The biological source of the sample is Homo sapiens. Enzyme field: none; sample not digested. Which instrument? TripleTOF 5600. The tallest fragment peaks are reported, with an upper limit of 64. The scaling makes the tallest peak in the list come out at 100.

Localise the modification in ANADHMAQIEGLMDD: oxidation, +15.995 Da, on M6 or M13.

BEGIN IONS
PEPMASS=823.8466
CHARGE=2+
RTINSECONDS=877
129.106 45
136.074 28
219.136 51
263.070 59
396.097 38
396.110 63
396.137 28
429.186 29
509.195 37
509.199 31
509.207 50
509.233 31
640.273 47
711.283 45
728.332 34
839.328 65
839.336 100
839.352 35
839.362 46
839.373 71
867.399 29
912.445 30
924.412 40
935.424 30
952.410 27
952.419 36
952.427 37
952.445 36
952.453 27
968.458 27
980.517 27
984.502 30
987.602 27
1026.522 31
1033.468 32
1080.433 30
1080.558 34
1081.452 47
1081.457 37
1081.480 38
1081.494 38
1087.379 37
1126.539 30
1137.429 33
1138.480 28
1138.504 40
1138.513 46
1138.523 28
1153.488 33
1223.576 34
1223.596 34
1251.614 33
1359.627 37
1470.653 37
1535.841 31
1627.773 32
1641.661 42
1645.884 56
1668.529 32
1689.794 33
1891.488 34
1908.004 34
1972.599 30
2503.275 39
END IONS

The ions y3 at 396.110, b7 at 711.283 and b11 at 1138.504 fit M13 and not M6. The modification is assigned to M13: ANADHMAQIEGLM(+15.99)DD.

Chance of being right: 0.99
Interpreted peaks: y3 (396.110) | y4 (509.195) | b5 (509.207) | b7 (711.283) | b8 (839.352) | b9 (952.427) | b10 (1081.480) | y10 (1138.480) | b11 (1138.504)